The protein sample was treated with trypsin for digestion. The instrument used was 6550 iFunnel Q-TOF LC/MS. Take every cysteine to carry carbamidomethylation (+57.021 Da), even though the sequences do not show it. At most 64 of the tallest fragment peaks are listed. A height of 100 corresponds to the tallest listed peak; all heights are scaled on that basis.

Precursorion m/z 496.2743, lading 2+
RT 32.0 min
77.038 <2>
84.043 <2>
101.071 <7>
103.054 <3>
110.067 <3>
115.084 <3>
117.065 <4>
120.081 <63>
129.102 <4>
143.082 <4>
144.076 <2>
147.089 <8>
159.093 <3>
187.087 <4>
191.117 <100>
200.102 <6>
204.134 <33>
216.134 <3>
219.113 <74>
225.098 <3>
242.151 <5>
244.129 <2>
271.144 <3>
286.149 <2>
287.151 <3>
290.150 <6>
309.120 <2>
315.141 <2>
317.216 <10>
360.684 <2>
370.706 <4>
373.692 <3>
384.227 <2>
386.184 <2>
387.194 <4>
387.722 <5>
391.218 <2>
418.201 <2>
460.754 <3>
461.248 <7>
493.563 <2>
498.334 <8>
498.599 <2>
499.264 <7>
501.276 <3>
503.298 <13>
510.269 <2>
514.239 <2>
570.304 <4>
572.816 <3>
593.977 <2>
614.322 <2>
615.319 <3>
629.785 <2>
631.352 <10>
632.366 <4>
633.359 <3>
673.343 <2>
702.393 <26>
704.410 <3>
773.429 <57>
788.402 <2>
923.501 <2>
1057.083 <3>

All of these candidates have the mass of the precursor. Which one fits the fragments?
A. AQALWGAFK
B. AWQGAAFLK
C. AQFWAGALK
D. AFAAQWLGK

D, which is AFAAQWLGK. Matched ions (b and y): 5 for A, 3 for B, 2 for C and 10 for D.

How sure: strong
Labelled peaks: 191.117: a2, 219.113: b2, 120.081: imm. F, 773.429: y7, 204.134: y2, 702.393: y6, 503.298: y4, 317.216: y3, 631.352: y5, 499.264: AQWL internal, 101.071: imm. Q, 290.150: b3, 200.102: AQ internal, 143.082: AA internal, 129.102: y1-H2O, 159.093: imm. W, 460.754: y8++, 386.184: AQW internal, 84.043: imm. Q-NH3, 788.402: b7